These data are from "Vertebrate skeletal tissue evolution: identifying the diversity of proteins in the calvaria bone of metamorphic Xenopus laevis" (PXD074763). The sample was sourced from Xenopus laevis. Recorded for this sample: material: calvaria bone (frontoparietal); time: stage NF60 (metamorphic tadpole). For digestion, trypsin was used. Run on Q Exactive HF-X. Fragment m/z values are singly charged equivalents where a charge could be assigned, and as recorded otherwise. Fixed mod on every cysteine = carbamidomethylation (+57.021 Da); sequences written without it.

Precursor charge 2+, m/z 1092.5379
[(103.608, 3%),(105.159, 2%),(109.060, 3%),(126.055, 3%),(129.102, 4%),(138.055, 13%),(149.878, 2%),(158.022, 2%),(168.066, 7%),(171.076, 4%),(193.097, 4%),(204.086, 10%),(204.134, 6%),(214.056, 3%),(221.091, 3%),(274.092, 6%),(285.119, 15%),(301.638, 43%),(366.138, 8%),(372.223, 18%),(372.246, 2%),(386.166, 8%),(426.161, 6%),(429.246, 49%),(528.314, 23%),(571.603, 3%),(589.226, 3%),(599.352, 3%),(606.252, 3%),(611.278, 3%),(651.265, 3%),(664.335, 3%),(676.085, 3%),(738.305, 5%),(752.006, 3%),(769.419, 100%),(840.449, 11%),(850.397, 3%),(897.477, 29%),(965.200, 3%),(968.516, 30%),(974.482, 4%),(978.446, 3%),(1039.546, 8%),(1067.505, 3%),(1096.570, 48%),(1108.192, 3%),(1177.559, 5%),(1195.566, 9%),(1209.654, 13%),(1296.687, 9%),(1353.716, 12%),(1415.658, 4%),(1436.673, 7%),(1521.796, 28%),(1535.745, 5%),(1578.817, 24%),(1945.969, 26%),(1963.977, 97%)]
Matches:
* GYP(+15.99)GNTGPAGSLGAAGAP(+15.99)GAVGPAGK (more likely than not)
Measured neutral mass: 2183.061 Da
What each peak is: 204.13 [y2], 372.22 [y4], 429.25 [y5], 528.31 [y6], 599.35 [y7], 769.42 [y9], 840.45 [y10], 897.48 [y11], 968.52 [y12], 1039.55 [y13], 1096.57 [y14], 1209.65 [y15], 1296.69 [y16], 1353.72 [y17], 1521.80 [y19], 1578.82 [y20], 1963.98 [y24], 221.09 [b2], 606.25 [b6], 1415.66 [b17], 129.10 [y1-H2O], 1945.97 [y24-H2O], 589.23 [b6-NH3], 193.10 [a2], 171.08 [internal-P(+15.99)G], 285.12 [internal-P(+15.99)GN], 386.17 [internal-P(+15.99)GNT]